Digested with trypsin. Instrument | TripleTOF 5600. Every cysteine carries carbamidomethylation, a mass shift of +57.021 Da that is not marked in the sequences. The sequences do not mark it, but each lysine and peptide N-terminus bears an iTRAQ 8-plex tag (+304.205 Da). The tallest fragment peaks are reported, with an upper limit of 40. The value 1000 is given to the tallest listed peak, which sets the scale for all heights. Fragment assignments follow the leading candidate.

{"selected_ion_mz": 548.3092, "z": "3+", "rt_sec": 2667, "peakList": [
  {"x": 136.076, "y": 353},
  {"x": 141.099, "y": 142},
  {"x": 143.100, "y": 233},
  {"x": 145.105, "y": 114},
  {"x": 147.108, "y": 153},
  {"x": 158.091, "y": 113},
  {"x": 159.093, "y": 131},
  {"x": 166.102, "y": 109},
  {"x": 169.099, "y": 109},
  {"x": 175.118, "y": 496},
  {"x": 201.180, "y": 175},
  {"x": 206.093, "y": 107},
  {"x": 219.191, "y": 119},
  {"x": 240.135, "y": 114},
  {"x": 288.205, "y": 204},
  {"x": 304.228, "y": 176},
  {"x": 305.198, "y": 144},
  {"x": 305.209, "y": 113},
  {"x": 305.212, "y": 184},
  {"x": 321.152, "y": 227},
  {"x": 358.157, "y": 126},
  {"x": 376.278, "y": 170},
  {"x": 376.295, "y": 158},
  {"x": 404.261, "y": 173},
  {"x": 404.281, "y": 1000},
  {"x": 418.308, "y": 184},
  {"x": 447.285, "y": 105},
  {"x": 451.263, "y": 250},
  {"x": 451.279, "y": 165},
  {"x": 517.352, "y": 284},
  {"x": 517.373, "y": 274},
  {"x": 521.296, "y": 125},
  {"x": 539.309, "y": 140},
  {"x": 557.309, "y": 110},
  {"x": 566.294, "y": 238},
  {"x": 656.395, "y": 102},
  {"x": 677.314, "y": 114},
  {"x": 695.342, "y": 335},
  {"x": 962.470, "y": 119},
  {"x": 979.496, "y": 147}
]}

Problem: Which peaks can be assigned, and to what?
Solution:
- 175.118: y1 +R
- 451.263: y3 +IY
- 566.294: y4 +D
- 695.342: y5 +E
- 979.496: y8 +GNI
- 404.281: b1 +V
- 517.373: b2 +I
- 158.091: y1-NH3
- 321.152: y2-NH3
- 677.314: y5-H2O
- 962.470: y8-NH3
- 136.076: immonium Y
- 305.212: tag ion

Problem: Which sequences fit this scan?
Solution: {"VIFGNIEDIYR": "confident, 99%"}

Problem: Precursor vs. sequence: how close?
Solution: From the calculated m/z, 548.3084, an error of +1.5 ppm follows.

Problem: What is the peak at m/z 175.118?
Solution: The peak at m/z 175.118 is y1: the last residue (R), charge 1+.